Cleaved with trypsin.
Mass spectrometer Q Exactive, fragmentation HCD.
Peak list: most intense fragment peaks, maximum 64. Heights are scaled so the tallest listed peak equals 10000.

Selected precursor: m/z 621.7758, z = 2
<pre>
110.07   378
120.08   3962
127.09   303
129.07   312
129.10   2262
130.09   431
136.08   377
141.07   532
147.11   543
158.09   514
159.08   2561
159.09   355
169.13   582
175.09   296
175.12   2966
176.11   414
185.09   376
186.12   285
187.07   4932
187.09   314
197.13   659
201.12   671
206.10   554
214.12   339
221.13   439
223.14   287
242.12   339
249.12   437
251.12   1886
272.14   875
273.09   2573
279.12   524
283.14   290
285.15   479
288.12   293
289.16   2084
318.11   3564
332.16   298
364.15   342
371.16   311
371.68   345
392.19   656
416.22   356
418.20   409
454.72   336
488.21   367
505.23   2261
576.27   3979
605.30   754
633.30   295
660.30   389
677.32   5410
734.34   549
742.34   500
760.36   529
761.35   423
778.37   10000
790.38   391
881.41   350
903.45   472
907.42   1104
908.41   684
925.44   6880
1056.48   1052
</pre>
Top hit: DAMFTTASENR
Probability: 99%
PTMs: none; Calculated mass: 1241.5347 Da; Precursor error: +1.9 ppm; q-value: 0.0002; Measured neutral mass: 1241.537 Da
Assigned peaks: 120.08 Imm-F, 158.09 y1-NH3, 159.08 a2, 175.12 y1, 187.07 b2, 221.13 internal FT-CO, 249.12 internal FT, 251.12 internal MF-CO, 272.14 y2-NH3, 279.12 internal MF, 288.12 internal ASE, 289.16 y2, 318.11 b3, 418.20 y3, 488.21 y4-NH3, 505.23 y4, 576.27 y5, 660.30 y6-NH3, 677.32 y6, 760.36 y7-H2O, 761.35 y7-NH3, 778.37 y7, 907.42 y8-H2O, 908.41 y8-NH3, 925.44 y8, 1056.48 y9